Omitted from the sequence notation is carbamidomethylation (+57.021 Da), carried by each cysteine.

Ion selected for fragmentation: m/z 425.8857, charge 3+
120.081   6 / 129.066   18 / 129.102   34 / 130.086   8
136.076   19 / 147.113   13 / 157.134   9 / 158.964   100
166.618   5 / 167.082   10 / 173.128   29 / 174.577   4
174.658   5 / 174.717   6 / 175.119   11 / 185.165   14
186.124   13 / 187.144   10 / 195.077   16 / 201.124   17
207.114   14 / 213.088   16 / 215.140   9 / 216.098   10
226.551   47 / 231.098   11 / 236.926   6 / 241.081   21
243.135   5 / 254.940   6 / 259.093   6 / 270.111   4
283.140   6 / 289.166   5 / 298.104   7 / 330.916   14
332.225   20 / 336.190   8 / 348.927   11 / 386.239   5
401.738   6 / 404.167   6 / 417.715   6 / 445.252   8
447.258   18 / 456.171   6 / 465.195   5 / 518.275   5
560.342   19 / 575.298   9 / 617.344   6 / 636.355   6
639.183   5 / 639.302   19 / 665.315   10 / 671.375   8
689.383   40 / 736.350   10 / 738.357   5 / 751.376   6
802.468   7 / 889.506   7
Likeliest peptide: EEGASIEIDGKK
Reliability: 99%
Modified residues: none | Calculated mass: 1274.6354 Da | Precursor error: -0.1 ppm | Cleavages seen: 8 of 11 | Residues whose order the peaks leave open: G3-A4, G10-K11
Assignments:
* 689.383 = y6
* 129.102 = y1-H2O
* 241.081 = b2-H2O
* 332.225 = y3
* 560.342 = y5
* 447.258 = y4
* 147.113 = y1
* 231.098 = a2
* 216.098 = int(GAS)
* 671.375 = y6-H2O
* 336.190 = y6-H2O(2+)
* 445.252 = y8(2+)
* 130.086 = y1-NH3
* 802.468 = y7
* 298.104 = b3-H2O
* 889.506 = y8
* 456.171 = b5-H2O
* 259.093 = b2
* 401.738 = y7(2+)
* 166.618 = y3(2+)

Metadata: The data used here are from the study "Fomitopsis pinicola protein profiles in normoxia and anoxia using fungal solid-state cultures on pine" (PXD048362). Sampled organism(s): Fomitopsis pinicola. Proteins run briefly into SDS-PAGE, excised as a single band, trypsin digested; peptides analysed by LC-MS/MS on an Orbitrap (Q-Exactive HF / Exploris 480). Digestion of the proteins employed trypsin. Run on Orbitrap Exploris 480.